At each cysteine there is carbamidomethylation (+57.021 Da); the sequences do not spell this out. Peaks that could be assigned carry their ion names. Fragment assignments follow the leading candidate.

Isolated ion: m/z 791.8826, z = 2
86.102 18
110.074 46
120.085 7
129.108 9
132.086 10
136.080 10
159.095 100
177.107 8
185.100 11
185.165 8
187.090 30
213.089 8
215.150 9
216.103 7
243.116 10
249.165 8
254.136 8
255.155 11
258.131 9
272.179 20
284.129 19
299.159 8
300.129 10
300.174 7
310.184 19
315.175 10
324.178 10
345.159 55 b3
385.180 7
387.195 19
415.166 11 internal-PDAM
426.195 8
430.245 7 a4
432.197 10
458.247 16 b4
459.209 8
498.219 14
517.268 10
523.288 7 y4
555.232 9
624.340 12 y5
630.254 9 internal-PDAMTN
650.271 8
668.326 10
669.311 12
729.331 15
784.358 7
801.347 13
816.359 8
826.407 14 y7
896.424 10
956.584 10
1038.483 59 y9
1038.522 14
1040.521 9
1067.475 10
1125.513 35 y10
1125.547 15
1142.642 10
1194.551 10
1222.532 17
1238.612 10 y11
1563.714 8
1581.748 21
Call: SAWLSPDAMTNVYK
Confidence in the match: 90%
Mods: none
Precursor error: +0.6 ppm
Protein: Enolase (ENO1_1, A0A095AJN4)
Specificity: one end was not made by the enzyme
Residues whose order the peaks leave open: S1-W3, P6-D7, A8-M9, N11-K14

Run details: Organism: Schistosoma haematobium. Sample details: run type: fraction series; strain: Egyptian strain; extract: OFFGEL fraction, trypsin digest; fraction: 8. For digestion, trypsin was used. MS used: TripleTOF 5600.